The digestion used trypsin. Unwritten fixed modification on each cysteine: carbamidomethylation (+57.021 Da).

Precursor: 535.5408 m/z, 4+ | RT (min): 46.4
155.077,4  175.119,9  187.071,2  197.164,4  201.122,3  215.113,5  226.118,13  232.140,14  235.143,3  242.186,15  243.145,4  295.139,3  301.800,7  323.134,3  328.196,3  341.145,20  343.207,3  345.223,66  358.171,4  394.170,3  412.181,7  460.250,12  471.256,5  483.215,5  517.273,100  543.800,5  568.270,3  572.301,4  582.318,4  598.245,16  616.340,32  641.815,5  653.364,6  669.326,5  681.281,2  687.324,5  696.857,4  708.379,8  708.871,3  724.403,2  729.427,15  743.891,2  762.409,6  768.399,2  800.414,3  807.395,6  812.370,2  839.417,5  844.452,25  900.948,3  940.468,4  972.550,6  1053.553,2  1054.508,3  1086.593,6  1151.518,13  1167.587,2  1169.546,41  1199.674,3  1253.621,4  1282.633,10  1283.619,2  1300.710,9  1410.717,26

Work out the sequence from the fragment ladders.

The uncharged mass of the precursor at m/z 535.5408 (4+) is 2138.134 Da.

y series read C-terminus first; origin at water plus a proton (19.018):
y1 175.119: +156.101 = R
y2 232.140: +57.021 = G
y3 345.223: +113.083 = L/I
y4 460.250: +115.027 = D
y5 517.273: +57.023 = G
y6 616.340: +99.067 = V
y7 729.427: +113.087 = L/I
y8 844.452: +115.025 = D
y9 972.550: +128.098 = K
y10 1086.593: +114.043 = N
y11 1199.674: +113.081 = L/I
y12 1300.710: +101.036 = T
From the final y ion to the full peptide (MH+): 838.43 = a gap, left open

For the b series, read from the N-terminus and start from a proton (1.007):
b2 242.186: +241.179 = a gap consistent with K + L/I
b? 582.318: +340.132 = a gap, left open
b? 653.364: +71.046 = A
b? 724.403: +71.039 = A
b? 839.417: +115.014 = D
b? 940.468: +101.051 = T
b? 1053.553: +113.085 = L/I
b? 1167.587: +114.034 = N
b? 1410.717: +243.130 = a gap consistent with D + K, or R + S

What the steps support is [gap 241.179][gap 340.132]AADTLNKDLVGDLGR; they leave the rest open. L = Leu or Ile.

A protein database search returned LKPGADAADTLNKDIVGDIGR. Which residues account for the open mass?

Gap 241.179 -> LK (241.179)
Gap 340.132 -> PGAD (340.138)
The peptide's calculated mass is 2138.133 Da.

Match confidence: 99%
Matched peaks: 175.119: y1+, 232.140: y2+, 345.223: y3+, 460.250: y4+, 517.273: y5+, 616.340: y6+, 729.427: y7+, 844.452: y8+, 972.550: y9+, 1086.593: y10+, 543.800: y10++, 1199.674: y11+, 1300.710: y12+, 708.379: y13++, 743.891: y14++, 900.948: y18++, 242.186: b2+, 582.318: b6+, 653.364: b7+, 724.403: b8+, 839.417: b9+, 940.468: b10+, 1053.553: b11+, 1167.587: b12+, 1410.717: b14+, 762.409: b15++, 215.113: y2-NH3+, 328.196: y3-NH3+, 696.857: b14-H2O++, 187.071: int(AD), 226.118: int(PGA), 243.145: int(NK), 341.145: int(PGAD), 358.171: int(NKD), 412.181: int(PGADA), 471.256: int(LNKD), 483.215: int(PGADAA)